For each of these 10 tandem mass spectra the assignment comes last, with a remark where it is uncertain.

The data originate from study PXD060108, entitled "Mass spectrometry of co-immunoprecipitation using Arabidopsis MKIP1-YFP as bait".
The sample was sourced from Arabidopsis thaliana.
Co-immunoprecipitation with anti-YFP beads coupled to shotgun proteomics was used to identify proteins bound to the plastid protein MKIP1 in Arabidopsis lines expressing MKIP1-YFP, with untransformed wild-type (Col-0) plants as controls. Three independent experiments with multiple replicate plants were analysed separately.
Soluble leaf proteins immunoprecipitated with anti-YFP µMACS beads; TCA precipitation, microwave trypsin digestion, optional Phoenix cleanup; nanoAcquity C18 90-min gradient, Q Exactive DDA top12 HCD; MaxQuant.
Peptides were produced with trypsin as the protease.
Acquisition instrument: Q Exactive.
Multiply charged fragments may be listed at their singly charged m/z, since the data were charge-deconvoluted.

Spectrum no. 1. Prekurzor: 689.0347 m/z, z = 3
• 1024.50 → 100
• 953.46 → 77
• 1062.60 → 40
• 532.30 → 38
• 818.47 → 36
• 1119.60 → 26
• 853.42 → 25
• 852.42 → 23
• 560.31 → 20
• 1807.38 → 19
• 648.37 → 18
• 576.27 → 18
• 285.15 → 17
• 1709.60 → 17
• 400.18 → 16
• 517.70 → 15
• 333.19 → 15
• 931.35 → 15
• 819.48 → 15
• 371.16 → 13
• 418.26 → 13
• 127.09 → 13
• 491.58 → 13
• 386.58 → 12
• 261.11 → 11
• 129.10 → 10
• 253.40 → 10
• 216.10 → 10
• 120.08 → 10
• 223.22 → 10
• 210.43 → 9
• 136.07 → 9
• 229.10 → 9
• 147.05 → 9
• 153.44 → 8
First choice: TNTTILLGNIATYLNEGTR
Certainty: 0.90
Modifications: none | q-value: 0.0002
Peaks accounted for:
136.07 → Imm-Y
216.10 → b2
285.15 → LGN internal
333.19 → y3
400.18 → b4-H2O
576.27 → y5
852.42 → y7
853.42 → y7 M+1
953.46 → y8
1024.50 → y9

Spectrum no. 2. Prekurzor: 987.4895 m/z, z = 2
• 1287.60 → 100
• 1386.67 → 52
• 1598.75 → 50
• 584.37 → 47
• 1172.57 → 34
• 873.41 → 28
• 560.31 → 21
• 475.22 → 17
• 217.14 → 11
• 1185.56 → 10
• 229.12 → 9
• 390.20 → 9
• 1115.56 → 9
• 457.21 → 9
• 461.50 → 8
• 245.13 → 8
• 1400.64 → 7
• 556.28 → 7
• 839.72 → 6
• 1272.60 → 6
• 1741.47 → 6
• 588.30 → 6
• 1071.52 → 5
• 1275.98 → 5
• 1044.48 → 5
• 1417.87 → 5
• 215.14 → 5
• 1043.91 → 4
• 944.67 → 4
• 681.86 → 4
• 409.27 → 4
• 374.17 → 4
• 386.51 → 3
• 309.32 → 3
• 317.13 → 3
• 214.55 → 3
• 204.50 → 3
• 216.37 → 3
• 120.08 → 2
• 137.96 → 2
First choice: LMETLVDGGEDETPLQVK
Certainty: 0.90
Modifications: none | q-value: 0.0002
Peaks accounted for:
215.14 → TL internal
217.14 → a2
245.13 → b2
374.17 → b3
457.21 → b4-H2O
475.22 → b4
560.31 → a5
584.37 → y5
588.30 → b5
1115.56 → y10
1172.57 → y11
1287.60 → y12
1386.67 → y13

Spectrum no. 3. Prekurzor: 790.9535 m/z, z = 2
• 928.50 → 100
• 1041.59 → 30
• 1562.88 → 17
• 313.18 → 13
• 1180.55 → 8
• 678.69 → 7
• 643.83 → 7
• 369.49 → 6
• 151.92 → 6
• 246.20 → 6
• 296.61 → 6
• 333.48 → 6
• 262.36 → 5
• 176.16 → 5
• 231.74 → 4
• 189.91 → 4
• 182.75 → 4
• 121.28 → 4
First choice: QALQVLPQENVTLK
Certainty: 0.60
Peaks accounted for:
313.18 → b3
928.50 → y8
1041.59 → y9

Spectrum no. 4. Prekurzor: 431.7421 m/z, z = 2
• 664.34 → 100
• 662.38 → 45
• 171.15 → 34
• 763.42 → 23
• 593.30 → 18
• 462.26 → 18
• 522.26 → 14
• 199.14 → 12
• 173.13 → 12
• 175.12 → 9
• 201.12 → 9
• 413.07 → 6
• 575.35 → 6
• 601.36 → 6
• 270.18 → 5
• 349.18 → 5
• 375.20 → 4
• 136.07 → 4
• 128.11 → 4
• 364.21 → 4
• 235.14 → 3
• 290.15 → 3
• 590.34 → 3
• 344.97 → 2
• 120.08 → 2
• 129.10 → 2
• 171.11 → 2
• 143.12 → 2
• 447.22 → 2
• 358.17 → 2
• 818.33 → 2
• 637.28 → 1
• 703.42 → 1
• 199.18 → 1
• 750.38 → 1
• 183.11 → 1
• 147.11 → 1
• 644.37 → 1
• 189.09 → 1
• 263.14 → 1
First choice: VVAAFAER
Certainty: 0.99
Modifications: none | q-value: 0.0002
Peaks accounted for:
120.08 → Imm-F
143.12 → VA-CO internal
171.11 → VA internal
171.15 → a2
175.12 → y1
199.14 → b2
270.18 → b3
290.15 → AAF internal
358.17 → y3-NH3
375.20 → y3
522.26 → y4
593.30 → y5
664.34 → y6

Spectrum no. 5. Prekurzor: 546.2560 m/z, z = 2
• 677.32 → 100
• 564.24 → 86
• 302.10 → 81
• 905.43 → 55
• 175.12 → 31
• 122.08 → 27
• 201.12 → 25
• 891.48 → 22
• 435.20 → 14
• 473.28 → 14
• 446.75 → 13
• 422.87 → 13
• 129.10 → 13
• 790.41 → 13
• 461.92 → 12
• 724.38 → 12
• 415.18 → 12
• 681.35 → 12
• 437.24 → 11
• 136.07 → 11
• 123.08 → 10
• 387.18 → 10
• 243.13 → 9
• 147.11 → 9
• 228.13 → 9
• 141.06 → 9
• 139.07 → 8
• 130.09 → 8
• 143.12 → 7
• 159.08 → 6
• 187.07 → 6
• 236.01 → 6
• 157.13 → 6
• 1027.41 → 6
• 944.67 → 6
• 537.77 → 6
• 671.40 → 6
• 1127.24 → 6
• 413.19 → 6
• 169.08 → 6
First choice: ADDLIEMER
Certainty: 0.99
Modifications: none | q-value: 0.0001 | Species: Arabidopsis thaliana
Peaks accounted for:
159.08 → a2
175.12 → y1
187.07 → b2
243.13 → IE internal
302.10 → b3
387.18 → a4
415.18 → b4
435.20 → y3
564.24 → y4
677.32 → y5
790.41 → y6
905.43 → y7

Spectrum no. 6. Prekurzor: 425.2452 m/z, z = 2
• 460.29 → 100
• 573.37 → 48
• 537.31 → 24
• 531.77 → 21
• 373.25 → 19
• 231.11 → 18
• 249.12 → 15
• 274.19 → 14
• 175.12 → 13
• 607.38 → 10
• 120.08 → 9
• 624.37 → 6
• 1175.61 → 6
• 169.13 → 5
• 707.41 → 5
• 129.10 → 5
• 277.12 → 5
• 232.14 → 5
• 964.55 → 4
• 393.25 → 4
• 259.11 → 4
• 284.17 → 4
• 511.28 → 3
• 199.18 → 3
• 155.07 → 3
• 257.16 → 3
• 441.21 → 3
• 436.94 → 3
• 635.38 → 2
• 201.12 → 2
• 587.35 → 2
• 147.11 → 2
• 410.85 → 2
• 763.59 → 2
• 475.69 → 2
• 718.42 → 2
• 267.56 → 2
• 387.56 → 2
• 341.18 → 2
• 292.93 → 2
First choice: EFLSVVR
Certainty: 0.99
Modifications: none | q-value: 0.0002
Peaks accounted for:
120.08 → Imm-F
175.12 → y1
201.12 → LS internal
249.12 → a2
257.16 → y2-NH3
259.11 → b2-H2O
274.19 → y2
277.12 → b2
373.25 → y3
460.29 → y4
573.37 → y5

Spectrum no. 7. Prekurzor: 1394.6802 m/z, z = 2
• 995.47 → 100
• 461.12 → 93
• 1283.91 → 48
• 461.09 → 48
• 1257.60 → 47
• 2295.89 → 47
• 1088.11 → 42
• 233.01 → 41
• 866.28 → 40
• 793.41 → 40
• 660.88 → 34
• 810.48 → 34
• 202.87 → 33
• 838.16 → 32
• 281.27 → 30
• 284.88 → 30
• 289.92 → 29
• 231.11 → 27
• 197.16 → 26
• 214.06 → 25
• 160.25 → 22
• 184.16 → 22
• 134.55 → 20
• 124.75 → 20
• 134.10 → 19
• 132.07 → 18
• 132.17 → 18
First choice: VATETISGDTSPSSVVYVSDGYEAVVR
Certainty: 0.60
Peaks accounted for:
793.41 → y7
995.47 → y9
1257.60 → y11

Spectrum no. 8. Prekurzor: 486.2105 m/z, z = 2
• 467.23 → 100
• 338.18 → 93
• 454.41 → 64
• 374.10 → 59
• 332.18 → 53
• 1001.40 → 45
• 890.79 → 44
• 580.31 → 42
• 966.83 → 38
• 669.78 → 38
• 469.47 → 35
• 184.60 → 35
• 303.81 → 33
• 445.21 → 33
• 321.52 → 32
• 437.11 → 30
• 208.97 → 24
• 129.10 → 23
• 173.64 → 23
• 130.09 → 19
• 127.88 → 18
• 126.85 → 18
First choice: EDM(ox)IEYR
Certainty: 0.95
Modifications: oxidation on M3 | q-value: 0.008 | Species: Arabidopsis thaliana
Peaks accounted for:
338.18 → y2
374.10 → b3-H2O
467.23 → y3
580.31 → y4

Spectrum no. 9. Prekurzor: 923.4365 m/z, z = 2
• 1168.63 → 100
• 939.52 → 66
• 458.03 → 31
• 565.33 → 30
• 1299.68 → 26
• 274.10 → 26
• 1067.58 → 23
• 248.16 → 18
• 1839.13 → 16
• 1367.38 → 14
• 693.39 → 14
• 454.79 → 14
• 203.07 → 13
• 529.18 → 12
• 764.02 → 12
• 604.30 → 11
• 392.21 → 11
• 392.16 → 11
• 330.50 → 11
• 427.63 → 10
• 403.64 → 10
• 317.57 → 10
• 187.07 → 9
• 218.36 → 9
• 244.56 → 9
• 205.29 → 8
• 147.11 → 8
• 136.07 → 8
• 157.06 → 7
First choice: SDADGTMTQFVQGFITK
Certainty: 0.99
Modifications: none | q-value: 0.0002
Peaks accounted for:
147.11 → y1
187.07 → DA internal
203.07 → b2
248.16 → y2
274.10 → b3
529.18 → b6-H2O
565.33 → y5
693.39 → y6
939.52 → y8
1067.58 → y9
1168.63 → y10
1299.68 → y11

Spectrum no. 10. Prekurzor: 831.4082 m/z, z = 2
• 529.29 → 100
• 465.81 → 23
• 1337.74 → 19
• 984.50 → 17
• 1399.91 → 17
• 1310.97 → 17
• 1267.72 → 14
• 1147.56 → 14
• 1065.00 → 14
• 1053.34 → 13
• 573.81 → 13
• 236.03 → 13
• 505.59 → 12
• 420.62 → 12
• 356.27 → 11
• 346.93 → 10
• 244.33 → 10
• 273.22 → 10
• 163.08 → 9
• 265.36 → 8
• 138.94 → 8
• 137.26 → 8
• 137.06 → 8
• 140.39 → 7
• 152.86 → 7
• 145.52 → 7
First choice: ESVQAYVNNQPPSTK
Certainty: 0.60
Peaks accounted for:
529.29 → y5
984.50 → y9
1147.56 → y10